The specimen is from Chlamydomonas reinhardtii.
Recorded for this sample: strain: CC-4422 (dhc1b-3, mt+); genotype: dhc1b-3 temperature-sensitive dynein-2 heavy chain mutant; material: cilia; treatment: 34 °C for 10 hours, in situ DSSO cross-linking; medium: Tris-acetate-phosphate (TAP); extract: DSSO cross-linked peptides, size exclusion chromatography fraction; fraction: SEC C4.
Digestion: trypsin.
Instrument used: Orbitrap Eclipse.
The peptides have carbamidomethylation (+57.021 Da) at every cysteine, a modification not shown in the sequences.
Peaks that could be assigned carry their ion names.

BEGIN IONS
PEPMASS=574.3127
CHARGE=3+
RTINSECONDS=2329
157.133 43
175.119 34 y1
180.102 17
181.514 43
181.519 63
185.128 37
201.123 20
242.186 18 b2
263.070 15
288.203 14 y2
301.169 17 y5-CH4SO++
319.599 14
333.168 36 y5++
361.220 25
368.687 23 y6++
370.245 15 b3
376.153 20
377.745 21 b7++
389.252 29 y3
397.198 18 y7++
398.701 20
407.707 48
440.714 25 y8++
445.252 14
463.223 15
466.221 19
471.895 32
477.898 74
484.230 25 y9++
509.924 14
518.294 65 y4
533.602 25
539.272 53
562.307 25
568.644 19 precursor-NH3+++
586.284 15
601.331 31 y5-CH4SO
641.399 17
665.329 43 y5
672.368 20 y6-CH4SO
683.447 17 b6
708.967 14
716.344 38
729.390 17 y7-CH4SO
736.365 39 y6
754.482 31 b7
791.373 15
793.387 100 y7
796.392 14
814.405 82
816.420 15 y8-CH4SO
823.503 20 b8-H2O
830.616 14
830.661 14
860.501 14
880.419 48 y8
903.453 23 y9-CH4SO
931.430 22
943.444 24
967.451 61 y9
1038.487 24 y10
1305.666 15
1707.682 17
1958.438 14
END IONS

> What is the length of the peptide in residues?
16 residues long.

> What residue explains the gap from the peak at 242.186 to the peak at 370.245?
The step is 128.059; glutamine (Q) has residue mass 128.059 and matches it.

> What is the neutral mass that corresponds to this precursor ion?
Computed: 1719.916 Da. Method: (m/z − 1.00728) × 3.

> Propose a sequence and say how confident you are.
LKQLSLASSGAM[Oxidation]ETLR, 99%

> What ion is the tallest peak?
m/z 793.387 corresponds to y7, i.e. the last 7 residues (GAMETLR), charge 1+.

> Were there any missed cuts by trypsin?
1, on the C-terminal side of K2.

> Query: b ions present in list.
b2, b3, b6 and b7.

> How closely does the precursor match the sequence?
The deviation from the calculated m/z of 574.3136 is -1.5 ppm.